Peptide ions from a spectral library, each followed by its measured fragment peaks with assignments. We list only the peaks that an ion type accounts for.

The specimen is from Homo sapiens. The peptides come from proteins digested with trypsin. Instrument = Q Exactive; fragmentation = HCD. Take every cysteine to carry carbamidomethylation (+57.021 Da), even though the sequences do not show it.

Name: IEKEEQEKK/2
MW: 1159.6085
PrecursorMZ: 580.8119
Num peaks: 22
102.06 4 imm E
129.10 16 y(1)-H2O
130.09 6 y(1)-NH3
147.11 15 y(1)
215.14 63 a(2)
243.13 28 b(2)
258.11 4 internal-EQ
275.21 9 y(2)
386.24 4 y(3)-H2O
387.19 5 y(6)-NH3²⁺
404.25 4 y(3)
459.75 14 y(7)²⁺
514.30 3 y(4)-H2O
515.26 12 y(8)-H2O²⁺
524.27 9 y(8)²⁺
532.31 8 y(4)
661.35 15 y(5)
900.48 7 y(7)-H2O
901.46 3 y(7)-NH3
918.49 100 y(7)
1029.52 8 y(8)-H2O
1047.53 27 y(8)
Conf.: secure

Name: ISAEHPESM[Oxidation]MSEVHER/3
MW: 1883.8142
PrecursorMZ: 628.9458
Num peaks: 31
104.05 24 imm M
110.07 88 imm H
173.13 40 a(2)
175.12 54 y(1)
183.11 15 b(2)-H2O
201.12 31 b(2)
221.11 14 y(3)²⁺
267.11 28 internal-EH
304.16 23 y(2)
338.15 26 internal-AEH
425.18 62 internal-SAEH
441.22 63 y(3)
510.27 18 a(5)
538.26 28 b(5)
540.29 56 y(4)
642.29 33 y(11)-CH4SO²⁺
669.33 60 y(5)
674.29 62 y(11)²⁺
710.82 16 y(12)-CH4SO²⁺
733.81 15 y(12)-H2O²⁺
742.82 26 y(12)²⁺
756.36 100 y(6)
810.86 21 y(14)-CH4SO²⁺
842.85 22 y(14)²⁺
854.37 81 y(15)-CH4SO²⁺
886.37 88 y(15)²⁺
998.42 23 b(9)
1057.47 20 y(9)-CH4SO
1121.47 16 y(9)
1283.57 86 y(11)-CH4SO
1347.57 64 y(11)
Conf.: secure

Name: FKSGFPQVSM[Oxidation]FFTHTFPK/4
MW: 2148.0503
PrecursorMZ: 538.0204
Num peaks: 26
101.07 7 imm Q
110.07 8 imm H
120.08 100 imm F
129.10 45 y(1)-H2O
147.11 12 y(1)
226.12 31 internal-PQ
226.15 11 y(2)-H2O
235.07 15 internal-SM[Oxidation]
244.17 49 y(2)
276.17 10 b(2)
292.13 7 internal-SGF
332.68 7 b(6)²⁺
391.23 12 y(3)
420.22 12 b(4)
430.21 14 internal-GFPQ
492.28 8 y(4)
512.77 7 y(8)²⁺
567.29 32 b(5)
597.80 11 y(10)-CH4SO²⁺
629.34 12 y(5)
629.80 17 y(10)²⁺
679.33 9 y(11)²⁺
730.39 22 y(6)
792.40 16 b(7)
877.45 21 y(7)
1024.52 26 y(8)
Conf.: secure

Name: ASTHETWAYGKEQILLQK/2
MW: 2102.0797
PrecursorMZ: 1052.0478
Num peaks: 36
110.07 34 imm H
129.10 36 y(1)-H2O
257.16 33 y(2)-H2O
258.14 53 y(2)-NH3
275.17 44 y(2)
369.19 34 a(4)
388.25 67 y(3)
397.18 53 b(4)
498.23 27 a(5)
501.34 63 y(4)
526.22 100 b(5)
609.26 33 b(6)-H2O
614.42 20 y(5)
627.27 77 b(6)
785.35 24 a(7)
795.34 41 b(7)-H2O
801.88 28 b(14)²⁺
813.35 47 b(7)
858.42 28 b(15)²⁺
866.38 24 b(8)-H2O
871.52 22 y(7)
884.39 81 b(8)
922.49 24 y(15)²⁺
1043.04 32 precursor-H2O²⁺
1043.54 58 precursor-NH3²⁺
1047.45 70 b(9)
1056.64 64 y(9)
1219.70 69 y(10)
1290.74 74 y(11)
1476.82 49 y(12)
1577.87 56 y(13)
1602.75 33 b(14)
1706.91 23 y(14)
1707.91 29 y(14) 13C
1715.83 31 b(15)
1828.92 21 b(16)
Conf.: secure

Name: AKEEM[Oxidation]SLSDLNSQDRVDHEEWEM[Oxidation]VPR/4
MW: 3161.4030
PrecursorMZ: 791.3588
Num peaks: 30
110.07 74 imm H
175.12 35 y(1)
200.14 98 b(2)
272.17 55 y(2)
329.18 38 b(3)
518.27 44 y(4)
647.32 43 y(5)
719.33 37 y(17)³⁺
734.33 70 b(19)³⁺
769.40 36 y(6)-CH4SO
775.35 59 precursor-CH4SO⁴⁺
775.61 100 precursor-CH4SO⁴⁺ 13C
775.86 80 precursor-CH4SO⁴⁺ 13C2
777.34 44 b(20)³⁺
777.68 76 b(20)³⁺ 13C
786.68 40 y(19)³⁺
787.10 51 precursor-NH3⁴⁺
787.36 52 b(7)-H2O
833.40 93 y(6)
882.38 33 b(22)³⁺
962.44 61 y(7)
964.93 65 y(15)²⁺
1007.43 53 b(9)
1021.95 67 y(16)²⁺
1036.47 39 b(18)²⁺
1078.49 46 y(17)²⁺
1091.48 33 y(8)
1147.53 43 y(19)-CH4SO²⁺
1179.51 54 y(19)²⁺
1279.57 33 y(21)²⁺
Conf.: secure

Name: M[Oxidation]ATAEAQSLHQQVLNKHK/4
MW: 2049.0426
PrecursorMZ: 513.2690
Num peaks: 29
101.07 44 imm Q
102.06 33 imm E
110.07 93 imm H
129.10 100 y(1)-H2O
130.09 28 y(1)-NH3
145.10 68 internal-AT-CO
147.11 31 y(1)
155.08 75 b(2)-CH4SO
173.09 77 internal-AT
191.08 96 a(2)
201.09 34 internal-AE
219.08 79 b(2)
266.16 53 y(2)-H2O
284.17 75 y(2)
456.21 39 b(5)-CH4SO
520.21 24 b(5)
526.31 57 y(4)
527.24 25 b(6)-CH4SO
566.32 60 y(9)²⁺
639.39 56 y(5)
666.38 83 y(11)²⁺
721.90 56 y(12)-NH3²⁺
730.41 23 y(12)²⁺
738.46 22 y(6)
757.42 26 y(13)-NH3²⁺
765.93 77 y(13)²⁺
821.44 31 y(14)-H2O²⁺
830.45 59 y(14)²⁺
994.58 26 y(8)
Conf.: secure